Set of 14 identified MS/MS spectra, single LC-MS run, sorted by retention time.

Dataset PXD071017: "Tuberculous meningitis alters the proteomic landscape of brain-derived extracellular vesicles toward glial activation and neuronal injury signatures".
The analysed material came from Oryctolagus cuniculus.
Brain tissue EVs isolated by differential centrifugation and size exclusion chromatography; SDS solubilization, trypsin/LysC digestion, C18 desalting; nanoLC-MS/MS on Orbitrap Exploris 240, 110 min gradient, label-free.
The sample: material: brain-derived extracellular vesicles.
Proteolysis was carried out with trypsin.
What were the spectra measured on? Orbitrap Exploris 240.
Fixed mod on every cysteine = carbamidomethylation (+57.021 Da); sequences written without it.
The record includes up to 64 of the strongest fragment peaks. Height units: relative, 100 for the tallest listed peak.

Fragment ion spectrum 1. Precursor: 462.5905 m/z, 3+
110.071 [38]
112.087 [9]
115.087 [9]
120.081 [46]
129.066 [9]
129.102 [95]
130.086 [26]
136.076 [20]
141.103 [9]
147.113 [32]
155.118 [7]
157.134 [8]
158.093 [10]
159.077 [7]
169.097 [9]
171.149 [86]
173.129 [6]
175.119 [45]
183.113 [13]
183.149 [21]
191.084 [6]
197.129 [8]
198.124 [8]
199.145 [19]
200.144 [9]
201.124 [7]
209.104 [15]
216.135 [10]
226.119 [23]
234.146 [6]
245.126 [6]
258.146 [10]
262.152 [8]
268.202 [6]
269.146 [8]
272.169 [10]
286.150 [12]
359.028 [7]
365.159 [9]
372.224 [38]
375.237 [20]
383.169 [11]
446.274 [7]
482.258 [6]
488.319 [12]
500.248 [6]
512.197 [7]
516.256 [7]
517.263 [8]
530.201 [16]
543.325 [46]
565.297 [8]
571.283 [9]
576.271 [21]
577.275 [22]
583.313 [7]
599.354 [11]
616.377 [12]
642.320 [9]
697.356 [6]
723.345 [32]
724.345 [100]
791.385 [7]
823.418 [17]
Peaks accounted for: 175.119 -> y1 +R, 262.152 -> y2 +S, 375.237 -> y3 +L, 488.319 -> y4 +L, 616.377 -> y5 +Q, 500.248 -> b4, 571.283 -> b5 +A, 286.150 -> b5++, 642.320 -> b6 +A, 158.093 -> y1-NH3, 245.126 -> y2-NH3, 599.354 -> y5-NH3, 226.119 -> b2-NH3, 112.087 -> immonium R-NH3
What it could be:
1. KNQEAAQQLLSR	very high, 99%
Modifications: none | Matched intensity: 17% | Bonds covered: 8 of 11 | Protein's organism: Oryctolagus cuniculus | Stretches of unproven order: K1-E4

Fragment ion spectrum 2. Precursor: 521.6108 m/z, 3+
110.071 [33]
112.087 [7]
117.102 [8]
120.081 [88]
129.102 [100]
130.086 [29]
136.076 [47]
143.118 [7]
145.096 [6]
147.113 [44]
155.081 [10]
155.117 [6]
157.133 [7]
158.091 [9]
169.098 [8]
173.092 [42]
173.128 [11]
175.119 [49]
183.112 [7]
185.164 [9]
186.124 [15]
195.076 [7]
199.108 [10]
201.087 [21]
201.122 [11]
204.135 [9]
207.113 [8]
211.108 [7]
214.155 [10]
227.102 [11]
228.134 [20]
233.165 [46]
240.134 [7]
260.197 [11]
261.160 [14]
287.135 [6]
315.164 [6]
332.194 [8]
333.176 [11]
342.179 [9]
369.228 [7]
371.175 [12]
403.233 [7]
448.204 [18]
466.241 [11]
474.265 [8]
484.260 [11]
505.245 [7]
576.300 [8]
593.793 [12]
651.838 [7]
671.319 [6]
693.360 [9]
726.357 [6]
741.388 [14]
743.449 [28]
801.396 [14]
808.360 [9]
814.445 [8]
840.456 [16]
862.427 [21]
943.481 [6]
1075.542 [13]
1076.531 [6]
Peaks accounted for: 147.113 -> y1 +K, 333.176 -> y3 +GE, 448.204 -> y4 +D, 576.300 -> y5 +K, 862.427 -> y8 +SAQ, 1075.542 -> y10 +NV, 651.838 -> y12++ +VQ, 261.160 -> b2 +FI, 129.102 -> y1-H2O, 130.086 -> y1-NH3, 315.164 -> y3-H2O, 943.481 -> y9-H2O, 593.793 -> y11-NH3++, 233.165 -> a2, 287.135 -> internal-SAQ, 342.179 -> internal-VQN, 120.081 -> immonium F
What it could be:
1. FIVQNVSAQKDGEK	very high, 98%
Modifications: none | Matched intensity: 42% | Bonds covered: 7 of 13 | Protein's organism: Oryctolagus cuniculus | Stretches of unproven order: F1-I2, V3-Q4, N5-V6, S7-Q9, G12-E13

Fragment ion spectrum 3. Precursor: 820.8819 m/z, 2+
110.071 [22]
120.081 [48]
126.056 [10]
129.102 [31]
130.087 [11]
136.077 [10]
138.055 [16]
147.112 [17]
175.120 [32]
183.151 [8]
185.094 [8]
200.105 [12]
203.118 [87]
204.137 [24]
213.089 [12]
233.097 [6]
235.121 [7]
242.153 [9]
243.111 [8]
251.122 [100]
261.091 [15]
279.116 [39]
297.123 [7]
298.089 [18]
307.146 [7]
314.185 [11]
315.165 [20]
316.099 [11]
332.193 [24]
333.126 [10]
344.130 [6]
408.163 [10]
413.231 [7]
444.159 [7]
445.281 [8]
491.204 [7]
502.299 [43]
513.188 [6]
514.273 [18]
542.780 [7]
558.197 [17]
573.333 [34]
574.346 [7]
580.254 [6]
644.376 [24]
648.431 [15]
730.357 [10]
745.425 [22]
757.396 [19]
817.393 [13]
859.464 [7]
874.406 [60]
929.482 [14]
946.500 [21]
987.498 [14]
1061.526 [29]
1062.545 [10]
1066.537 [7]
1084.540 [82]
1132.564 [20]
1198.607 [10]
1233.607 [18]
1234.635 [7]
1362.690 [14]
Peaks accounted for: 147.112 -> y1 +K, 204.137 -> y2 +G, 332.193 -> y3 +Q, 445.281 -> y4 +L, 502.299 -> y5 +G, 573.333 -> y6 +A, 644.376 -> y7 +A, 745.425 -> y8 +T, 859.464 -> y9 +N, 946.500 -> y10 +S, 1061.526 -> y11 +D, 1132.564 -> y12 +A, 1233.607 -> y13 +T, 279.116 -> b2 +FM, 408.163 -> b3 +E, 580.254 -> b5 +TA, 129.102 -> y1-H2O, 130.087 -> y1-NH3, 314.185 -> y3-H2O, 315.165 -> y3-NH3, 929.482 -> y10-NH3, 491.204 -> b4-H2O, 251.122 -> a2, 200.105 -> internal-AAG, 233.097 -> internal-ME-CO, 242.153 -> internal-LQ, 261.091 -> internal-ME, 120.081 -> immonium F
What it could be:
1. FMETADSNTAAGLQGK	very high, 99%
Modifications: none | Matched intensity: 51% | Bonds covered: 14 of 15 | Protein's organism: Oryctolagus cuniculus | Stretches of unproven order: F1-M2

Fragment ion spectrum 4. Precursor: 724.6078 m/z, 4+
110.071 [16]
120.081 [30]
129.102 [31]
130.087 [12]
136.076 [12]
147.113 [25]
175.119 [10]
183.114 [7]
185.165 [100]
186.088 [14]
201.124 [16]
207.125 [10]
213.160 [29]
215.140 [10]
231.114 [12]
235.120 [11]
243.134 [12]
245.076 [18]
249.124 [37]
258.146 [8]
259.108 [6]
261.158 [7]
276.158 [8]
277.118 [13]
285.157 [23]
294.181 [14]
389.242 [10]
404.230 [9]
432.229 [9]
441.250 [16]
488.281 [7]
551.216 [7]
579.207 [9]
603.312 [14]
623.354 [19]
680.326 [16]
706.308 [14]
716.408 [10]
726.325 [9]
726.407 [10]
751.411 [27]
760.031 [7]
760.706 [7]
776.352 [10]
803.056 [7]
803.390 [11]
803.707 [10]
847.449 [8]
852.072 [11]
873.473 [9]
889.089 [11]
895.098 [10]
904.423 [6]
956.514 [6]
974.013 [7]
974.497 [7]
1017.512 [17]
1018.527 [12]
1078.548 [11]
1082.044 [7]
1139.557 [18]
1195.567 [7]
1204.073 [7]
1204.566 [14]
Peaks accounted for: 147.113 -> y1 +K, 276.158 -> y2 +E, 389.242 -> y3 +L, 623.354 -> y5 +PH, 751.411 -> y6 +Q, 1078.548 -> y9 +PET, 974.013 -> y17++, 1017.512 -> y18++ +S, 1082.044 -> y19++ +E, 1139.557 -> y20++ +D, 760.031 -> y20+++, 1204.073 -> y21++ +E, 803.056 -> y21+++, 852.072 -> y22+++ +F, 895.098 -> y23+++ +E, 213.160 -> b2 +VI, 129.102 -> y1-H2O, 130.087 -> y1-NH3, 258.146 -> y2-H2O, 1195.567 -> y21-NH3++, 185.165 -> a2, 207.125 -> internal-PH-CO, 215.140 -> internal-IE-CO, 235.120 -> internal-PH, 243.134 -> internal-IE, 245.076 -> internal-ED, 249.124 -> internal-EF-CO, 259.108 -> internal-EF-H2O, 277.118 -> internal-EF, 294.181 -> internal-PVP, 110.071 -> immonium H, 120.081 -> immonium F, 803.390 -> y21+++ M+1, 1204.566 -> y21++ M+1
What it could be:
1. VIEFEDESSDKDARPVPETQPHLEK	very high, 99%
Modifications: none | Matched intensity: 65% | Bonds covered: 13 of 24 | Protein's organism: Oryctolagus cuniculus | Stretches of unproven order: V1-I2, S9-V16, P17-T19, P21-H22

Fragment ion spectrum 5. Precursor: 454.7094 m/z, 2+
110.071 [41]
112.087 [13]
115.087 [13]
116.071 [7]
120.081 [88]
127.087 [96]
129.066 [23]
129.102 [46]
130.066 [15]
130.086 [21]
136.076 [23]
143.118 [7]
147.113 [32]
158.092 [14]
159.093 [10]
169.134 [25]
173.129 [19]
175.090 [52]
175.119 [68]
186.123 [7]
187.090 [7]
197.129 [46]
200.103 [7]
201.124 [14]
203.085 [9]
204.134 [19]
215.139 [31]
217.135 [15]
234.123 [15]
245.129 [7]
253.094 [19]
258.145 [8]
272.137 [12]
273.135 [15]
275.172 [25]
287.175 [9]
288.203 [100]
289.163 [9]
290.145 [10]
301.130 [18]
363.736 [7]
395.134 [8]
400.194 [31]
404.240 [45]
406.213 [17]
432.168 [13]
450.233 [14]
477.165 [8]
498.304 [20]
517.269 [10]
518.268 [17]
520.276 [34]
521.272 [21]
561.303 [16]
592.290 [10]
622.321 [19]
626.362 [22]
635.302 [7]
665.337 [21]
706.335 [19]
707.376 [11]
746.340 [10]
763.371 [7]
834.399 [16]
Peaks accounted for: 147.113 -> y1 +K, 204.134 -> y2 +G, 275.172 -> y3 +A, 406.213 -> y4 +M, 592.290 -> y5 +W, 706.335 -> y6 +N, 203.085 -> b2 +AM, 129.102 -> y1-H2O, 130.086 -> y1-NH3, 186.123 -> y2-H2O, 258.145 -> y3-NH3, 175.090 -> a2, 159.093 -> immonium W
What it could be:
1. AMNWMAGK	very high, 99%
Modifications: none | Matched intensity: 19% | Bonds covered: 6 of 7 | Protein's organism: Oryctolagus cuniculus | Stretches of unproven order: A1-M2
Further peaks fit a co-eluting peptide: LRLDQLTASSTR, 3+, precursor 454.26. Ions: 175.119 -> y1, 450.233 -> y4, 498.304 -> b4, 521.272 -> y5, 622.321 -> y6, 626.362 -> b5

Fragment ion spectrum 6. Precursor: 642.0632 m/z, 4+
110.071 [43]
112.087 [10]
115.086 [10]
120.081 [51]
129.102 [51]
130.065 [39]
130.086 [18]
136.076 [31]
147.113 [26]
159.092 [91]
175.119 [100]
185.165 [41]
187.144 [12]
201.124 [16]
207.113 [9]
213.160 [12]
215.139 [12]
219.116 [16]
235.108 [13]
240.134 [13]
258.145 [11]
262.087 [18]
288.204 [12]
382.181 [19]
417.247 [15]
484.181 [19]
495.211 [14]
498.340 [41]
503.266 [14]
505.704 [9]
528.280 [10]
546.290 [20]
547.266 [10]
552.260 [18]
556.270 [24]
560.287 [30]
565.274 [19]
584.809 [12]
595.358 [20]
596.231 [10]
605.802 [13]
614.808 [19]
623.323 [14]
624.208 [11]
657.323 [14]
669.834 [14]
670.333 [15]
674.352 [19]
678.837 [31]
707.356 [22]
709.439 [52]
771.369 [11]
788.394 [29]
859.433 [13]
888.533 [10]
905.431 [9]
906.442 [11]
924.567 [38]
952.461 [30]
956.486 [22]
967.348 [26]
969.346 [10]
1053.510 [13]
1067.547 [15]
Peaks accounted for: 147.113 -> y1 +K, 503.266 -> y4 +PMQ, 560.287 -> y5 +G, 707.356 -> y6 +F, 952.461 -> y9 +GST, 258.145 -> b2 +EK, 565.274 -> b10++, 614.808 -> b11++ +V, 678.837 -> b12++ +Q, 129.102 -> y1-H2O, 130.086 -> y1-NH3, 240.134 -> b2-H2O, 556.270 -> b10-H2O++, 605.802 -> b11-H2O++, 669.834 -> b12-H2O++, 110.071 -> immonium H, 120.081 -> immonium F, 159.092 -> immonium W, 670.333 -> b12-H2O++ M+1
What it could be:
1. EKHQPHEVGSVQWAGSTFGPMQK	high, 90%
Modifications: none | Matched intensity: 38% | Bonds covered: 9 of 22 | Protein's organism: Oryctolagus cuniculus | Stretches of unproven order: E1-K2, H3-S10, W13-A14, G15-T17, P20-Q22

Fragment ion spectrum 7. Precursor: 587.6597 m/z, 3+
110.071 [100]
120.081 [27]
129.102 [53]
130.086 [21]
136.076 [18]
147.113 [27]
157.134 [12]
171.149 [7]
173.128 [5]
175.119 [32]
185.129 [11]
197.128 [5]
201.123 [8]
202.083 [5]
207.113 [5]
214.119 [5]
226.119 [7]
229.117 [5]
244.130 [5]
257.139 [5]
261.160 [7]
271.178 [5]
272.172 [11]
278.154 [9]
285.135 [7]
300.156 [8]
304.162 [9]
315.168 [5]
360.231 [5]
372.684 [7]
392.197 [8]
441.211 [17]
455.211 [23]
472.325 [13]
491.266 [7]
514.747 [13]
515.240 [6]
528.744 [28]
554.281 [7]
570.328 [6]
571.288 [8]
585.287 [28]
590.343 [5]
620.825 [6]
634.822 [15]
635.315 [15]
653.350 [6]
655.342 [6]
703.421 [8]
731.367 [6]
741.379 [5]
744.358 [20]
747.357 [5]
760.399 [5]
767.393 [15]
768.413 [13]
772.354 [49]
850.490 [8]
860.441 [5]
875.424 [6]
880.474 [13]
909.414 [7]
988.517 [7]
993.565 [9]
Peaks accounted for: 175.119 -> y1 +R, 554.281 -> y4 +NHQ, 653.350 -> y5 +V, 767.393 -> y6 +N, 880.474 -> y7 +L, 993.565 -> y8 +L, 244.130 -> b2 +KD, 257.139 -> b5++ +PTA, 655.342 -> b7 +AA, 226.119 -> b2-H2O, 214.119 -> internal-AAA, 315.168 -> internal-TAAA, 110.071 -> immonium H
What it could be:
1. KDPTAAALLLNVNHQR	high, 90%
Modifications: none | Matched intensity: 26% | Bonds covered: 9 of 15 | Protein's organism: Oryctolagus cuniculus | Stretches of unproven order: K1-D2, P3-A5, N13-Q15
Further peaks fit a co-eluting peptide: YREWHHFLVVNMK, 3+, precursor 586.97. Ions: 147.113 -> y1, 278.154 -> y2, 392.197 -> y3, 491.266 -> y4, 703.421 -> y6, 772.354 -> b5, 850.490 -> y7, 909.414 -> b6

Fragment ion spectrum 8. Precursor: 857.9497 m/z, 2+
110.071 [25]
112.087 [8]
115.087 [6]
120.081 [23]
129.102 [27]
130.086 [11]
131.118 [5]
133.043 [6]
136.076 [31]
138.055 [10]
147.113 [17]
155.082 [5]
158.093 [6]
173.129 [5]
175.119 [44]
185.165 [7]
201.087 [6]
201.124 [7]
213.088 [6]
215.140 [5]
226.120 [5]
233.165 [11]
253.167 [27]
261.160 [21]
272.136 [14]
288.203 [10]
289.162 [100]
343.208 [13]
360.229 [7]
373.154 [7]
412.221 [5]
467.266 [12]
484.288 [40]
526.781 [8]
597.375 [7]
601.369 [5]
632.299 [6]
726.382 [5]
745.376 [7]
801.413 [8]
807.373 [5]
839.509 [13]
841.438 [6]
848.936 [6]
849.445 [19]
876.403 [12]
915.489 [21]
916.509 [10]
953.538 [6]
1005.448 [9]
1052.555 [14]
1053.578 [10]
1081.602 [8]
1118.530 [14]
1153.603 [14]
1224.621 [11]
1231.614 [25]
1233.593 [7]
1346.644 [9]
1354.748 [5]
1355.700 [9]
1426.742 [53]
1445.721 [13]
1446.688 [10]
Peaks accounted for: 175.119 -> y1 +R, 289.162 -> y2 +N, 876.403 -> y7, 1005.448 -> y8 +E, 1118.530 -> y9 +L, 1231.614 -> y10 +I, 1346.644 -> y11 +D, 1445.721 -> y12 +V, 801.413 -> y13++ +R, 484.288 -> b4, 597.375 -> b5 +I, 839.509 -> b7 +LE, 953.538 -> b8 +N, 1081.602 -> b9 +Q, 1426.742 -> b12 +VMD, 158.093 -> y1-NH3, 272.136 -> y2-NH3, 253.167 -> b2-NH3, 467.266 -> b4-NH3, 848.936 -> parent-H2O++, 849.445 -> parent-NH3++, 112.087 -> immonium R-NH3
What it could be:
1. IRVDILENQVMDNR	very high, 99%
Modifications: none | Matched intensity: 51% | Bonds covered: 11 of 13 | Stretches of unproven order: V10-D12

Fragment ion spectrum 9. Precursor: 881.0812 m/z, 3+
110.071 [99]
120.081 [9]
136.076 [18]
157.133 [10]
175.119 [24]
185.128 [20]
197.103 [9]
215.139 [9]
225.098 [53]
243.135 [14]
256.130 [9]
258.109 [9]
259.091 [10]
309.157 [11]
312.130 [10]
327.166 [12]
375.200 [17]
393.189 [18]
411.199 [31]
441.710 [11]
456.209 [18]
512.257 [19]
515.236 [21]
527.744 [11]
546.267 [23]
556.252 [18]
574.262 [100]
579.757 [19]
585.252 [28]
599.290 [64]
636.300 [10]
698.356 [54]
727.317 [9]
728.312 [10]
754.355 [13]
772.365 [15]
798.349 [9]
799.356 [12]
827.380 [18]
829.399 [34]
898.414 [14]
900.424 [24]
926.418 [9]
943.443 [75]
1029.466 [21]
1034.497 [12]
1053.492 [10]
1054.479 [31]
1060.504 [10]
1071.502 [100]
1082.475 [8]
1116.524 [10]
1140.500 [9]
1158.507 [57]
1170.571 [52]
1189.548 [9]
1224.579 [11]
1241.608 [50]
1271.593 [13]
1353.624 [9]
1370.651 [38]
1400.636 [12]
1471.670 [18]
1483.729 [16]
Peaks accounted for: 175.119 -> y1 +R, 375.200 -> y3 +AE, 512.257 -> y4 +H, 599.290 -> y5 +S, 698.356 -> y6 +V, 829.399 -> y7 +M, 943.443 -> y8 +N, 1071.502 -> y9 +Q, 1170.571 -> y10 +V, 1241.608 -> y11 +A, 1370.651 -> y12 +E, 1483.729 -> y13 +L, 1034.497 -> y18++, 225.098 -> b2 +HS, 312.130 -> b3 +S, 411.199 -> b4 +V, 574.262 -> b5 +Y, 772.365 -> b7 +PT, 900.424 -> b8 +Q, 1029.466 -> b9 +E, 515.236 -> b9++, 1158.507 -> b10 +E, 579.757 -> b10++, 1271.593 -> b11 +L, 636.300 -> b11++, 1400.636 -> b12 +E, 1471.670 -> b13 +A, 926.418 -> y8-NH3, 1053.492 -> y9-H2O, 1054.479 -> y9-NH3, 527.744 -> y9-NH3++, 1224.579 -> y11-NH3, 1353.624 -> y12-NH3, 393.189 -> b4-H2O, 556.252 -> b5-H2O, 754.355 -> b7-H2O, 441.710 -> b8-H2O++, 1140.500 -> b10-H2O, 898.414 -> b16-NH3++, 197.103 -> a2, 546.267 -> a5, 215.139 -> internal-EL-CO, 243.135 -> internal-EL, 258.109 -> internal-QE, 259.091 -> internal-EE, 309.157 -> internal-PTQ-H2O, 327.166 -> internal-PTQ, 456.209 -> internal-PTQE, 585.252 -> internal-PTQEE, 110.071 -> immonium H, 136.076 -> immonium Y
What it could be:
1. HSSVYPTQEELEAVQNMVSHAER	very high, 99%
Modifications: none | Matched intensity: 91% | Bonds covered: 19 of 22 | Protein's organism: Oryctolagus cuniculus | Stretches of unproven order: H1-S2, P6-T7, A21-E22

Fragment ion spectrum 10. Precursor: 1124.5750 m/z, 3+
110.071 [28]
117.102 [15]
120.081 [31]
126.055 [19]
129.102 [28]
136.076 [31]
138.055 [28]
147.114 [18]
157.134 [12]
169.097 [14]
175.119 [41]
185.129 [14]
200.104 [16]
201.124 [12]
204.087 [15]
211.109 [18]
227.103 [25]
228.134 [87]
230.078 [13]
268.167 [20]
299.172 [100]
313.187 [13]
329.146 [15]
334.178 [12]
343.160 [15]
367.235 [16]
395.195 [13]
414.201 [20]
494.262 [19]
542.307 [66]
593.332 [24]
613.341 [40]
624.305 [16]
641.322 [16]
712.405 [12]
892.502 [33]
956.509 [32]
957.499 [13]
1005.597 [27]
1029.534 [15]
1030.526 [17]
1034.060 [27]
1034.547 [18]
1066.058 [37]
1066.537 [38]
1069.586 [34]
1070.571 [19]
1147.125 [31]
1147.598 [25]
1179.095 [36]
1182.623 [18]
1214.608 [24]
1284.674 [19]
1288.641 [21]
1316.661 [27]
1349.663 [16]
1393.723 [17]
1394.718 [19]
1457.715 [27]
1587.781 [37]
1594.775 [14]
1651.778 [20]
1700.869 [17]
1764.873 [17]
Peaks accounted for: 175.119 -> y1 +R, 542.307 -> y5, 613.341 -> y6 +A, 712.405 -> y7 +V, 956.509 -> y9 +PM[+15.9949], 1069.586 -> y10 +L, 1457.715 -> y14, 1594.775 -> y15 +H, 1651.778 -> y16 +G, 1764.873 -> y17 +L, 1066.058 -> y21++, 1179.095 -> y23++ +PE, 1214.608 -> y24++ +A, 1316.661 -> y26++ +GF, 228.134 -> b2 +VQ, 299.172 -> b3 +A, 641.322 -> b6 +LND, 892.502 -> y9-CH4SO, 1587.781 -> y16-CH4SO, 1700.869 -> y17-CH4SO, 1034.060 -> y21-CH4SO++, 1182.623 -> y24-CH4SO++, 211.109 -> b2-NH3, 624.305 -> b6-NH3, 157.134 -> internal-AL-CO, 169.097 -> internal-AP, 185.129 -> internal-AL, 200.104 -> internal-QA, 227.103 -> internal-PE, 230.078 -> internal-ND, 268.167 -> internal-PAV, 313.187 -> internal-QAL, 329.146 -> internal-NDV, 343.160 -> internal-LND, 367.235 -> internal-PAVV, 395.195 -> internal-APEP, 414.201 -> internal-ALND, 494.262 -> internal-PEPAV, 593.332 -> internal-PEPAVV, 110.071 -> immonium H, 120.081 -> immonium F
What it could be:
1. VQALNDVGFAPEPAVVLGHSGEDLPM[+15.9949]VAPGNVR	very high, 99%
Modifications: oxidation on M26 | Matched intensity: 70% | Bonds covered: 17 of 32 | Protein's organism: Oryctolagus cuniculus | Stretches of unproven order: V1-Q2, L4-D6, G8-F9, P11-E12, P13-V16, S20-D23, P25-M26, P29-V32

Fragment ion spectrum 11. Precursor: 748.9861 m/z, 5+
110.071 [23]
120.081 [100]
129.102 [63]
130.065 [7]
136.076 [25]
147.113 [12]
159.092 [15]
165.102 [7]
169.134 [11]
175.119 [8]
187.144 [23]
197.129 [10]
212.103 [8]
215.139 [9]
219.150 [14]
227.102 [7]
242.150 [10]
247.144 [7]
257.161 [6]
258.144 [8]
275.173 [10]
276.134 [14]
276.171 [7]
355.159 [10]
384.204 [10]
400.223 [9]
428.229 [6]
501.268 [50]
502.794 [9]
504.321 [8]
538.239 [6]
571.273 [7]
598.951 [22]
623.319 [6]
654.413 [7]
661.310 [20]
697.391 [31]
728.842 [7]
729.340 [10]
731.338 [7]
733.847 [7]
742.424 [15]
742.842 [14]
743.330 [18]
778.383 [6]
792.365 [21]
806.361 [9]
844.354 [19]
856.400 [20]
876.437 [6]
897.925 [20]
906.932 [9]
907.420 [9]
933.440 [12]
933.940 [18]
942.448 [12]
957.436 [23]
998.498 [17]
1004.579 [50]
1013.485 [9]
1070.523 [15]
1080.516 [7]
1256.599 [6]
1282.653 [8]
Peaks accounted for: 147.113 -> y1 +K, 275.173 -> y2 +Q, 501.268 -> y4 +PE, 697.391 -> y6 +PV, 1004.579 -> y9 +PPI, 502.794 -> y9++, 742.424 -> y13++, 247.144 -> b2 +FV, 384.204 -> b3 +H, 661.310 -> b12++, 742.842 -> b13++ +Y, 571.273 -> b15+++ +VQ, 906.932 -> b16++ +T, 942.448 -> b17++ +A, 129.102 -> y1-H2O, 257.161 -> y2-H2O, 258.144 -> y2-NH3, 897.925 -> b16-H2O++, 933.440 -> b17-H2O++, 933.940 -> b17-NH3++, 219.150 -> a2, 169.134 -> internal-PV-CO, 197.129 -> internal-PV, 227.102 -> internal-PE, 276.134 -> internal-FQ, 276.171 -> internal-FK, 400.223 -> internal-VQTA, 504.321 -> internal-PPIPV, 110.071 -> immonium H, 120.081 -> immonium F, 136.076 -> immonium Y
What it could be:
1. FVHTSFHGVGHDYVQTAFQVFGFKPPIPVPEQK	high, 90%
Modifications: none | Matched intensity: 63% | Bonds covered: 13 of 32 | Protein's organism: Oryctolagus cuniculus | Stretches of unproven order: F1-V2, T4-D12, V14-Q15, F18-V20, F21-K24, P25-I27, P28-V29, P30-E31

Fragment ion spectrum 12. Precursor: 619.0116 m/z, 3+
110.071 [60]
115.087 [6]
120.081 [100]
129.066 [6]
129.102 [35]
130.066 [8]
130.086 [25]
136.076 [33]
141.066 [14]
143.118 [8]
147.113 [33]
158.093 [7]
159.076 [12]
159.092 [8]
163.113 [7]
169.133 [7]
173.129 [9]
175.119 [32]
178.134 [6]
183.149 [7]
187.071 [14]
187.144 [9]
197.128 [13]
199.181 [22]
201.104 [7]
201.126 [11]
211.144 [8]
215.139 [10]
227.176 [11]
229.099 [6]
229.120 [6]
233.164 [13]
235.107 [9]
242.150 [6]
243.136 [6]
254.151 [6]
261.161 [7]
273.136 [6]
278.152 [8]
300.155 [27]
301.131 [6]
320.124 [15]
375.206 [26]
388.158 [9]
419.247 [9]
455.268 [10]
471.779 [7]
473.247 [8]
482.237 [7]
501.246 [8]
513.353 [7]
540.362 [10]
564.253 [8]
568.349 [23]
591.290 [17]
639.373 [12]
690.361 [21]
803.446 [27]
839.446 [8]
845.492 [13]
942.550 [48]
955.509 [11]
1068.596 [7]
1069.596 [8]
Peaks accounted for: 147.113 -> y1 +K, 278.152 -> y2 +M, 375.206 -> y3 +P, 845.492 -> y7, 942.550 -> y8 +P, 471.779 -> y8++, 187.071 -> b2 +AD, 300.155 -> b3 +L, 129.102 -> y1-H2O, 130.086 -> y1-NH3, 159.076 -> a2, 183.149 -> internal-PI-CO, 199.181 -> internal-LI-CO, 201.104 -> internal-PM-CO, 211.144 -> internal-PI, 227.176 -> internal-LI, 229.099 -> internal-PM, 229.120 -> internal-DL, 233.164 -> internal-IF-CO, 261.161 -> internal-IF, 273.136 -> internal-YH-CO, 301.131 -> internal-YH, 455.268 -> internal-PPIF, 501.246 -> internal-LSYH, 568.349 -> internal-PPIFL, 110.071 -> immonium H, 120.081 -> immonium F, 136.076 -> immonium Y
What it could be:
1. ADLILSYHPPIFLPMK	high, 90%
Modifications: none | Matched intensity: 61% | Bonds covered: 7 of 15 | Protein's organism: Oryctolagus cuniculus | Stretches of unproven order: A1-D2, I4-H8, P10-L13
Further peaks fit a co-eluting peptide: GDFILVGDLMR, 2+, precursor 618.33. Ions: 175.119 -> y1, 320.124 -> b3, 419.247 -> y3, 591.290 -> y5, 690.361 -> y6, 803.446 -> y7

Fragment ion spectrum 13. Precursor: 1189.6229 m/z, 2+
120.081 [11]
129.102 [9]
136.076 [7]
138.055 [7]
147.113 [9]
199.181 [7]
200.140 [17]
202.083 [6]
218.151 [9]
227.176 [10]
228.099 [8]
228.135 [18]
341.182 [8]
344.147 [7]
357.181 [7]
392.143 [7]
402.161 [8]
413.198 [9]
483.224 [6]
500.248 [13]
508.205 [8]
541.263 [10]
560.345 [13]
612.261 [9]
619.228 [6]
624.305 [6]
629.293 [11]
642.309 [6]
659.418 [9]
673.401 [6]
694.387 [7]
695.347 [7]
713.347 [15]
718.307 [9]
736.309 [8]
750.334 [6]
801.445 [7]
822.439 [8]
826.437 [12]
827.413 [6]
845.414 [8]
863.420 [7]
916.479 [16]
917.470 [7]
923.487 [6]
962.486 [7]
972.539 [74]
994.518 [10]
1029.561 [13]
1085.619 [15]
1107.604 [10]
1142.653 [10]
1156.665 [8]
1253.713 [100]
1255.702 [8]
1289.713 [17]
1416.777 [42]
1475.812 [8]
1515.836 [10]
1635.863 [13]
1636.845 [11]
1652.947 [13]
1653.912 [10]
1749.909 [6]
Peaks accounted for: 147.113 -> y1 +K, 560.345 -> y5, 659.418 -> y6 +V, 972.539 -> y9 +PSE, 1085.619 -> y10 +L, 1156.665 -> y11 +A, 1253.713 -> y12 +P, 1416.777 -> y13 +Y, 1515.836 -> y14 +V, 227.176 -> b2 +LL, 863.420 -> b8, 962.486 -> b9 +V, 129.102 -> y1-H2O, 845.414 -> b8-H2O, 199.181 -> a2, 200.140 -> internal-VQ-CO, 228.135 -> internal-VQ, 344.147 -> internal-DEV, 357.181 -> internal-EVQ, 541.263 -> internal-PSEVQ, 642.309 -> internal-PSEVQT, 120.081 -> immonium F, 136.076 -> immonium Y
What it could be:
1. LLSSAFDEVYPALPSEVQTAIK	high, 90%
Modifications: none | Matched intensity: 53% | Bonds covered: 10 of 21 | Protein's organism: Oryctolagus cuniculus | Stretches of unproven order: S3-E8, P14-E16, Q18-I21

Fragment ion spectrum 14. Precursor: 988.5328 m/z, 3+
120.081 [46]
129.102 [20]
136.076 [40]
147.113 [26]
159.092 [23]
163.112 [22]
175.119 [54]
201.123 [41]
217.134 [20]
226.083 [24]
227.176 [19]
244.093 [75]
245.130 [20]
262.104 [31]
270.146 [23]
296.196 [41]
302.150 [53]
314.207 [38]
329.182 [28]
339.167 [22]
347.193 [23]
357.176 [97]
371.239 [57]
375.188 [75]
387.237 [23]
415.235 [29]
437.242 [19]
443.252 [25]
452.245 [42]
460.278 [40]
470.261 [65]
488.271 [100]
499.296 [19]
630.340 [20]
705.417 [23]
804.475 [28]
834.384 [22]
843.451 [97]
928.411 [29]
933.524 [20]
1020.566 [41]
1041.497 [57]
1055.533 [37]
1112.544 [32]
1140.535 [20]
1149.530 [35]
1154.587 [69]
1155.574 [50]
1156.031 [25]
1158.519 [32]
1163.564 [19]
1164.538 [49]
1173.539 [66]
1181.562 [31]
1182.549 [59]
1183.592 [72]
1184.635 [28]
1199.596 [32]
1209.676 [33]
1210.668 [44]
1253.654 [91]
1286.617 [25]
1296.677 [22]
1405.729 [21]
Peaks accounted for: 147.113 -> y1 +K, 705.417 -> y7, 804.475 -> y8 +V, 933.524 -> y9 +E, 1020.566 -> y10 +S, 928.411 -> b8, 1041.497 -> b9 +L, 1154.587 -> b10 +I, 1253.654 -> b11 +V, 129.102 -> y1-H2O, 120.081 -> immonium F, 136.076 -> immonium Y
What it could be:
1. VSAEQEHFLIVPFGLLYSEVTASSLVK	high, 90%
Modifications: none | Matched intensity: 19% | Bonds covered: 9 of 26 | Protein's organism: Oryctolagus cuniculus | Stretches of unproven order: V1-F8, P12-Y17, T21-V26